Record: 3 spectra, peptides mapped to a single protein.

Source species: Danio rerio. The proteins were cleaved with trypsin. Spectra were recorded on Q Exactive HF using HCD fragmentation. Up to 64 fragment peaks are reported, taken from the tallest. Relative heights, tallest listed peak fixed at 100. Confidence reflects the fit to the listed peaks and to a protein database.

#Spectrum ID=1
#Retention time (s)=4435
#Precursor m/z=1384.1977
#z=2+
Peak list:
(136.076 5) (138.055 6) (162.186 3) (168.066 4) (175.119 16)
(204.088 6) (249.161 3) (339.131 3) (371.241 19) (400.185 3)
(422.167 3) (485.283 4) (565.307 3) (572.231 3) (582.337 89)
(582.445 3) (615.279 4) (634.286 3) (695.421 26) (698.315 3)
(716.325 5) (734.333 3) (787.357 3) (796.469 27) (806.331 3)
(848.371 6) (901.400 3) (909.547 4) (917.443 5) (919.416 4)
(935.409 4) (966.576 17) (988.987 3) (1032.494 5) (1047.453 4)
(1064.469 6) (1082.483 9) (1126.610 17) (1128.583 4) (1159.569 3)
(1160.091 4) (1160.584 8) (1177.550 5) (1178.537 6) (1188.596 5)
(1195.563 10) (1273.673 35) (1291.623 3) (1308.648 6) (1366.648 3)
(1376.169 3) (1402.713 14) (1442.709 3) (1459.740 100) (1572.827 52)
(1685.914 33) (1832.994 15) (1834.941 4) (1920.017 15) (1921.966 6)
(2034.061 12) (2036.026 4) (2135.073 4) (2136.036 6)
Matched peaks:
ion	m/z
Y immonium	136.076
y1	175.119
a2	249.161
y3	371.241
internal PSTN	400.185
y4	485.283
y5-NH3	565.307
y5	582.337
b6-H2O	615.279
internal PSTNSF	634.286
y6	695.421
b7-H2O	716.325
b7	734.333
y7	796.469
b8	848.371
y8	909.547
b9	935.409
y9	966.576
b10-H2O	1064.469
b10	1082.483
y10	1126.610
y21^2	1160.091
y21^2 isotope	1160.584
b11-H2O	1177.550
b11-NH3	1178.537
y22^2	1188.596
b11	1195.563
y11	1273.673
b12-NH3	1291.623
b12	1308.648
y12	1402.713
y13-NH3	1442.709
y13	1459.740
y14	1572.827
y15	1685.914
y16	1832.994
y17	1920.017
y18	2034.061
y19	2135.073
Best hit: IYDGPSTNSFLLGEFC(cam)GLTLPNPVR
Est. probability: 99%

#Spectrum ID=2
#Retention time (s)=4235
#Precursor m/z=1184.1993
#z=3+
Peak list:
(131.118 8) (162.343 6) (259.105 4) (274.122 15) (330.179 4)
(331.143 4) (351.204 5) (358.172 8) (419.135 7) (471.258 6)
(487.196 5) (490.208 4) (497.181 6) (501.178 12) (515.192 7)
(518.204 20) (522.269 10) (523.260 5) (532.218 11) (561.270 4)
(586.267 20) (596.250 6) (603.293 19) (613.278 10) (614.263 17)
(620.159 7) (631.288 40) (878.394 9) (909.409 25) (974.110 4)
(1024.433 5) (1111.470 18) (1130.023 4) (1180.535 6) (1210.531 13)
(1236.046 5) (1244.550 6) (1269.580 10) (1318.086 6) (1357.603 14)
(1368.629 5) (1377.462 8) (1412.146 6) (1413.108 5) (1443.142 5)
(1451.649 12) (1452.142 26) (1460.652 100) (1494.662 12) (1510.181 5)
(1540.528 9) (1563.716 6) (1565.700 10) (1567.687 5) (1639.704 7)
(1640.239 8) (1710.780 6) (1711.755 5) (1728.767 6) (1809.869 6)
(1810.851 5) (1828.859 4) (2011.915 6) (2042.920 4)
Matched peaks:
ion	m/z
internal GSN	259.105
b2	274.122
b3	331.143
y3	351.204
internal GSNV	358.172
internal C(cam)GSN	419.135
b5-NH3	515.192
y5	522.269
b5	532.218
internal PSTFQ	561.270
a6	603.293
b6-H2O	613.278
b6-NH3	614.263
b6	631.288
y9	909.409
y10	1024.433
y11	1111.470
y22^2	1180.535
y12	1210.531
y23-NH3^2	1236.046
y23^2	1244.550
y24^2	1318.086
y13	1357.603
y25^2	1368.629
y26^2	1412.146
y27-H2O^2	1451.649
y27-NH3^2	1452.142
y27^2	1460.652
y14	1494.662
y28^2	1510.181
y15	1565.700
y16-H2O	1710.780
y16-NH3	1711.755
y16	1728.767
y19	2042.920
Best hit: LC(cam)GSNVPSTFQTTDNSLYAHFVSDGSNEGNGFK
Est. probability: 99%

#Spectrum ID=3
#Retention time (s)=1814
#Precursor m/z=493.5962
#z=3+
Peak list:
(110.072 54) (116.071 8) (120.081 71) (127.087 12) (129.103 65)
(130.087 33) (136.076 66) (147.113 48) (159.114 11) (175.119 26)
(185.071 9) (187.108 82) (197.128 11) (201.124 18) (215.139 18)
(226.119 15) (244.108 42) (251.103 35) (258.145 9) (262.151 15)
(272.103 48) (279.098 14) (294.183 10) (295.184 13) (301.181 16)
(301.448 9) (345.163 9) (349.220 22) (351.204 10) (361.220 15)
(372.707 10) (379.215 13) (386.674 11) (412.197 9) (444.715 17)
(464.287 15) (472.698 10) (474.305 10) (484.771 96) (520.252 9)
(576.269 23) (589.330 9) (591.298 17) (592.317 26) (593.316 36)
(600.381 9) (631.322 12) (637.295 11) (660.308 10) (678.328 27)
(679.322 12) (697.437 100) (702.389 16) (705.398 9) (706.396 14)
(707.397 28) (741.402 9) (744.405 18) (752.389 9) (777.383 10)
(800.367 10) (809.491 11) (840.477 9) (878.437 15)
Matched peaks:
ion	m/z
H immonium	110.072
F immonium	120.081
y1-H2O	129.103
y1-NH3	130.087
y1	147.113
internal ASV	258.145
y2	294.183
y5^2	301.181
y3	351.204
y4	464.287
b4	520.252
b5	591.298
b6-H2O	660.308
b6	678.328
y6	702.389
b7	777.383
b8	878.437
Best hit: FRTDASVTHIGFK
Est. probability: 99%

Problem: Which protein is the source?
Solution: Cubilin (cubn, A0A8M9PME6).